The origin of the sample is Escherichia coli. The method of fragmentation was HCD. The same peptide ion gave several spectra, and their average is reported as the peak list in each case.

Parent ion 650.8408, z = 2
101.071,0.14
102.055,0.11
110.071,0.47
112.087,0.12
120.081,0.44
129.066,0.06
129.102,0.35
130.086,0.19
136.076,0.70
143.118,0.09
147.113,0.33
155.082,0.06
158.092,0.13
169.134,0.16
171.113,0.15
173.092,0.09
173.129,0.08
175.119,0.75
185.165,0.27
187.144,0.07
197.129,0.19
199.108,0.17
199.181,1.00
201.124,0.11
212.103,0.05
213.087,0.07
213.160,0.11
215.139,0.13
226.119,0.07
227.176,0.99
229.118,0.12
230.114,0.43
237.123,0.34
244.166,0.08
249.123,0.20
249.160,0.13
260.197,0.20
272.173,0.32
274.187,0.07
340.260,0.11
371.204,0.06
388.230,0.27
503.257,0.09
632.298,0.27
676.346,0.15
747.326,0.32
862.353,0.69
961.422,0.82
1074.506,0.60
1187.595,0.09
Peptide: ILIVDDEDNVR (prob. 99%)
Modifications: none
Elemental formula: C55H93N15O21
Calculated mass: 1299.6670 Da
Intensity explained: 53%
Bonds covered: 10 of 10
From protein: Regulatory protein AtoC (atoC, Q06065)
Residues the ladder does not order: none
Peak assignments: {"y(1)": 175.12, "y(2)": 274.19, "y(3)": 388.23, "y(4)": 503.26, "y(5)": 632.30, "y(6)": 747.33, "y(7)": 862.35, "y(8)": 961.42, "y(9)": 1074.51, "y(10)": 1187.60, "b(2)": 227.18, "b(3)": 340.26, "y(1)-NH3": 158.09, "y(3)-NH3": 371.20, "a(2)": 199.18, "internal IV-CO": 185.17, "internal IV": 213.16, "E immonium": 102.06, "R-NH3 immonium": 112.09}